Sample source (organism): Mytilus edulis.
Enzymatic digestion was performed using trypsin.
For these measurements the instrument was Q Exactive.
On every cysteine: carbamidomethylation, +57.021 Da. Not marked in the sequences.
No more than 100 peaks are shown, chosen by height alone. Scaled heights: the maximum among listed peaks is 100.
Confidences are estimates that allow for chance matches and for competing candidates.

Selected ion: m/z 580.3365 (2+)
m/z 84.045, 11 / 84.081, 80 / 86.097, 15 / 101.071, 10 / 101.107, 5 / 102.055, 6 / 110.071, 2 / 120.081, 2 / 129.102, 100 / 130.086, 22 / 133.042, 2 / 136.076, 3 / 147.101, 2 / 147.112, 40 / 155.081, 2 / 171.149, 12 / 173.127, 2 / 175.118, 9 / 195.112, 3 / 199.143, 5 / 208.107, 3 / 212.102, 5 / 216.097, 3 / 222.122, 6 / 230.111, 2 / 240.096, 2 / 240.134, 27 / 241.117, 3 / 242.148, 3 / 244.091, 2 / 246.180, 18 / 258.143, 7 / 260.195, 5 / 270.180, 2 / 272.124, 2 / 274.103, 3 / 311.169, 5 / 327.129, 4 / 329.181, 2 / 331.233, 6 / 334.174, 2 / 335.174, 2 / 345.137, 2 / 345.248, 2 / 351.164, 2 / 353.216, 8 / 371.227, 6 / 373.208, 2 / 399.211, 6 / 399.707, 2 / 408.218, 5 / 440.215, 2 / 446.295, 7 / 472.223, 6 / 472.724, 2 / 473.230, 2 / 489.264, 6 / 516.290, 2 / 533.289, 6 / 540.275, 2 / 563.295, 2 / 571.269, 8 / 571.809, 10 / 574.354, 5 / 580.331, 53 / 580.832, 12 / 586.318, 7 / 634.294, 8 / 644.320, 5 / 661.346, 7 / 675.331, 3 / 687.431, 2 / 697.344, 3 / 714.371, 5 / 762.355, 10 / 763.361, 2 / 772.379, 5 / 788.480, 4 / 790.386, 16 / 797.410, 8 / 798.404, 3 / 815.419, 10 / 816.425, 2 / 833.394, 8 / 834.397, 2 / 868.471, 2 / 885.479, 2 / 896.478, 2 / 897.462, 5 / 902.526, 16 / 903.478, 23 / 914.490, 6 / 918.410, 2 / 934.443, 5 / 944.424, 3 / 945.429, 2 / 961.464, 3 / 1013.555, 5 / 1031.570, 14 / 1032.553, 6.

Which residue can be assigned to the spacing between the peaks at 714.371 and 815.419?
gap=101.048; residue=threonine (T); residue mass=101.048

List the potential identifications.
KENTLQTVVK [0.99]

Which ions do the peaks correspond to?
  84.045 imm. E-H2O
  84.081 imm. K-NH3
  86.097 imm. L/I
  101.071 imm. Q
  101.107 a1
  102.055 imm. E
  129.102 y1-H2O
  130.086 y1-NH3
  147.112 y1
  240.134 b2-H2O
  241.117 b2-NH3
  246.180 y2
  258.143 b2
  311.169 int. NTL-H2O
  327.129 int. ENT-H2O
  329.181 int. NTL
  345.137 int. ENT
  345.248 y3
  399.211 b7-H2O++
  408.218 b7++
  446.295 y4
  516.290 y9++
  574.354 y5
  586.318 b5
  687.431 y6
  697.344 b6-NH3
  714.371 b6
  788.480 y7
  797.410 b7-H2O
  815.419 b7
  816.425 b7 isotope
  896.478 b8-H2O
  897.462 b8-NH3
  902.526 y8
  914.490 b8
  1013.555 b9
  1031.570 y9
Probable second peptide in the scan: EKLEQSDALK, 2+, precursor 580.81. Ions: y2 260.195, y3 331.233, b3 371.227, y5 533.289, y6 661.346, y7 790.386, y8 903.478